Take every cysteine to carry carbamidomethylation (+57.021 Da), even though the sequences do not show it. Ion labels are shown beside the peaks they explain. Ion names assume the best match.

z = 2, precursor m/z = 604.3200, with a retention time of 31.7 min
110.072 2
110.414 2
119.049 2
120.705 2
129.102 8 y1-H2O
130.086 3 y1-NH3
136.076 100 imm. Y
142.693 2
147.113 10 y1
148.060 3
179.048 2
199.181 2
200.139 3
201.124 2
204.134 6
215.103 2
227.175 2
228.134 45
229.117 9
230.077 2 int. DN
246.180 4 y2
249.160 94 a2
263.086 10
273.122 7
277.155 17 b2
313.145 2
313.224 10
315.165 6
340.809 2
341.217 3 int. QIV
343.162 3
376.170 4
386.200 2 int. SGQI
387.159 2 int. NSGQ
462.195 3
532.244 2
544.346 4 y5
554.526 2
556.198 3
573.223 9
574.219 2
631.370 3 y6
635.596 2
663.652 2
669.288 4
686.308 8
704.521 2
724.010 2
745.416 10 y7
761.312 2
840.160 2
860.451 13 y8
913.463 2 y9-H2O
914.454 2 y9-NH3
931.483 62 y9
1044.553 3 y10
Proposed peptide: YIADNSGQIVK
How sure: 99%
PTMs: none | Theoretical neutral mass: 1206.6245 Da | Error: +0.8 ppm | Matched intensity: 67% | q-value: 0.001 | Neutral mass: 1206.625 Da

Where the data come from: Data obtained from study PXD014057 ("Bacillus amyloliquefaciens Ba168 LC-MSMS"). The sample under study is from Bacillus amyloliquefaciens. The sample: strain: Ba168 (CGMCC 6462); material: culture supernatant proteins; medium: inorganic nitrogen medium (glucose, ammonium sulfate); time: 72 h; extract: ammonium sulfate precipitate, tryptic digest. The protein sample was treated with trypsin for digestion. The instrument was Q Exactive.